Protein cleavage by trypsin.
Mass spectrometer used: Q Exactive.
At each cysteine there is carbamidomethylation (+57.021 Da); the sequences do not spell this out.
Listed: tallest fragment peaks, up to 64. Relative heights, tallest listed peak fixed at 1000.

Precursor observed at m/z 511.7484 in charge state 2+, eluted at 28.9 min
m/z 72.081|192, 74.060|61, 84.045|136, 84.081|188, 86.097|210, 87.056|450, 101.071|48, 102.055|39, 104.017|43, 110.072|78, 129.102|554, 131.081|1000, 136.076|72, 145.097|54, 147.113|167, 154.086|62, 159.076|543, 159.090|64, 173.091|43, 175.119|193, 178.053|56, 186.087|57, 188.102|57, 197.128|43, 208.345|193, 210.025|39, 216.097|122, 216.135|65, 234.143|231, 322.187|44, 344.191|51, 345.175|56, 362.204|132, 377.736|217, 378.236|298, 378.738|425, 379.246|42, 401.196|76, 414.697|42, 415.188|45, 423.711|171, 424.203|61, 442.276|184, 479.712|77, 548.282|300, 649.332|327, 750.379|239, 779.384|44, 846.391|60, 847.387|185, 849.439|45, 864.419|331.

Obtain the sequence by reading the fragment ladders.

Precursor: m/z 511.7484; charge: 2+; neutral mass: 1021.482 Da.

The y-ion series, read from the C-terminus, with a start of 19.018 (water plus a proton):
y1 147.113: +128.095 = K
y2 234.143: +87.030 = S
y3 362.204: +128.061 = Q
y4 548.282: +186.078 = W
y5 649.332: +101.050 = T
y6 750.379: +101.047 = T
y7 864.419: +114.040 = N
Last y ion to MH+: 158.07 = a gap consistent with A + S, or G + T

Together the steps give <158.07>NTTWQSK, with each open stretch written as its mass.

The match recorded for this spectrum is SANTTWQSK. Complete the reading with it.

158.07: SA, 158.069 by calculation
The peptide's calculated mass is 1021.483 Da.

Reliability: 0.99
Assigned peaks:
ion	m/z
immonium T	74.060
immonium Q-NH3	84.045
immonium K-NH3	84.081
immonium N	87.056
immonium Q	101.071
y1-H2O	129.102
a2	131.081
y1	147.113
b2	159.076
immonium W	159.090
internal-AN	186.087
internal-NT-CO	188.102
internal-NT	216.097
y2-H2O	216.135
y2	234.143
y3-H2O	344.191
y3-NH3	345.175
y3	362.204
y7-H2O(2+)	423.711
y7-NH3(2+)	424.203
y4	548.282
y5	649.332
y6	750.379
y7-NH3	847.387
y7	864.419